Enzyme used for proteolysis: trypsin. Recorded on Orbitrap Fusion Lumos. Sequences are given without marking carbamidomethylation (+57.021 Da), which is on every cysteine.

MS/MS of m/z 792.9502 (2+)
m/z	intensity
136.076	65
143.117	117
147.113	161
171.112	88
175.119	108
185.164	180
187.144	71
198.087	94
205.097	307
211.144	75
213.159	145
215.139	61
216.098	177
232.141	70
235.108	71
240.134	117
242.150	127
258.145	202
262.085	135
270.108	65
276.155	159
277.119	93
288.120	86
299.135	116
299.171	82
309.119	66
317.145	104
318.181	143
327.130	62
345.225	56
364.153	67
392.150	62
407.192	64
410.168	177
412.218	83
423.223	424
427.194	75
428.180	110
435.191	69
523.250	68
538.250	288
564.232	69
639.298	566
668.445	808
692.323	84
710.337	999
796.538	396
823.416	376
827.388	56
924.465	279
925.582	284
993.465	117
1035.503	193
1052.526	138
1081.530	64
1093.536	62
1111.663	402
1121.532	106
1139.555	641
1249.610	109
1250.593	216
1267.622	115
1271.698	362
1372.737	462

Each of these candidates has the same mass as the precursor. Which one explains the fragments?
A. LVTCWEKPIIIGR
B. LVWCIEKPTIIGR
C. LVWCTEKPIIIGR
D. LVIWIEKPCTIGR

LVTCWEKPIIIGR, choice A. Matched b and y ions stand at 10 for A, 5 for B, 8 for C and 5 for D.

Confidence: very strong
Assigned peaks: y_1 = 175.119 | a_2 = 185.164 | b_2 = 213.159 | y_2 = 232.141 | y_3 = 345.225 | y_6 = 668.445 | y_7 = 796.538 | y_8 = 925.582 | y_9 = 1111.663 | y_10 = 1271.698 | y_11 = 1372.737
Another precursor seems to contribute: FGIQSQTIATDFEK (2+, m/z 792.90): y_1 = 147.113 | b_2 = 205.097 | y_2 = 276.155 | b_3 = 318.181 | y_3 = 423.223 | y_4 = 538.250 | y_5 = 639.298 | y_6 = 710.337 | y_7 = 823.416 | y_8 = 924.465 | y_9 = 1052.526 | y_10 = 1139.555 | y_11 = 1267.622